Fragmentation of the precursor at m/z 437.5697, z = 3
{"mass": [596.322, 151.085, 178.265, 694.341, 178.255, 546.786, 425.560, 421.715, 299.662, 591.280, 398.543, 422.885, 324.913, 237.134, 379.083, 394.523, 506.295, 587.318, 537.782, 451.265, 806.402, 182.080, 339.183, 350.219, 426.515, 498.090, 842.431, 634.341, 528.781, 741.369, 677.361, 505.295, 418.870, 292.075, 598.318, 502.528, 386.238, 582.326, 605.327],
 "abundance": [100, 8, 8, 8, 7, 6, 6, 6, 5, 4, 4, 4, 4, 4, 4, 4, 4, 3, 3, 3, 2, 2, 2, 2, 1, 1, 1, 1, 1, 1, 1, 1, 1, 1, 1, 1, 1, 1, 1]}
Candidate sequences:
- VHLTPEEKSAVT 99%
Modifications: none | Elemental formula: C57H95N15O20 | Error: -0.4 ppm | Share of listed intensity explained: 62% | Species: Homo sapiens | Precursor neutral mass: 1309.687 Da | Order not shown by the fragments: V1-H2, P5-E6, K8-A10
Labelled peaks: y5 = 505.295, y6 +E = 634.341, y10 2+ = 537.782, b2 +VH = 237.134, b3 +L = 350.219, b4 +T = 451.265, b6 +PE = 677.361, b6 2+ = 339.183, b7 +E = 806.402, b10 2+ +KSA = 546.786, b11 2+ +V = 596.322, y8-H2O = 842.431, y8-H2O 2+ = 421.715, y10-H2O 2+ = 528.781, b11-H2O 2+ = 587.318, internal KSAV = 386.238

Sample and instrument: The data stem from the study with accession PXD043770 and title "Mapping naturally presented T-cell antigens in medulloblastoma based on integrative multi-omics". The sample was sourced from Homo sapiens. Experimental condition: material: brain tumor tissue; clinical group: medulloblastoma; extract: HLA class I immunoprecipitation (W6/32). Proteolytic digestion was not part of the sample preparation. Mass spectrometer Orbitrap Fusion Lumos, fragmentation CID.